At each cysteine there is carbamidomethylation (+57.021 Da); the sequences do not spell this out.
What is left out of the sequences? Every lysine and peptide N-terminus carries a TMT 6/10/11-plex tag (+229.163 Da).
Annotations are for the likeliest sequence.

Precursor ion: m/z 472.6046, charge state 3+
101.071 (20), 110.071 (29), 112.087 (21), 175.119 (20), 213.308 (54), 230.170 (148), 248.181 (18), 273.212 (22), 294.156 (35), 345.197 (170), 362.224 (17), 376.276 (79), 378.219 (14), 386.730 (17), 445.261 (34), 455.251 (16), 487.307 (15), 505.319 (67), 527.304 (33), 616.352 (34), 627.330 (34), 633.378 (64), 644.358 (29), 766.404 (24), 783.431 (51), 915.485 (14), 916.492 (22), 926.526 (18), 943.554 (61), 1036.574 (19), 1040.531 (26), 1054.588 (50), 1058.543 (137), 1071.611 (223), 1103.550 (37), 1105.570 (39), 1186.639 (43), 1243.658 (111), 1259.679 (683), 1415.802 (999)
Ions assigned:
mz,ion
376.28,y1
505.32,y2
633.38,y3
943.55,y6
1071.61,y7
345.20,b1
627.33,b4
783.43,b5
1040.53,b7
487.31,y2-18
616.35,y3-17
386.73,y4-17^2
926.53,y6-17
1054.59,y7-17
527.30,y7-18^2
766.40,b5-17
445.26,a2
1415.80,p
101.07,Imm-Q
112.09,Imm-R-17
230.17,cleaved tag
Putative peptide: DQPGRQEK (prob. 0.99)
Modifications: only the fixed ones | Molecular formula: C54[13C]8H104N16[15N]2O19 | Precursor error: -1.0 ppm | Explained intensity: 62% | Backbone bonds with an ion: 6 of 7 | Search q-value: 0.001 | Protein's organism: Homo sapiens | Observed mass: 1414.792 Da | Order not shown by the fragments: P3-G4

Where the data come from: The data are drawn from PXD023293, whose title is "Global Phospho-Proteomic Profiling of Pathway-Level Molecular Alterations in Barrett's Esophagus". The sample was obtained from Homo sapiens. Recorded for this sample: material: esophageal biopsy; multiplexed: Barrett's esophagus, paired adjacent normal and non-Barrett's control biopsies. The protein sample was treated with trypsin for digestion. For these measurements the instrument was Q Exactive HF-X. Multiply charged fragments may be listed at their singly charged m/z, since the data were charge-deconvoluted.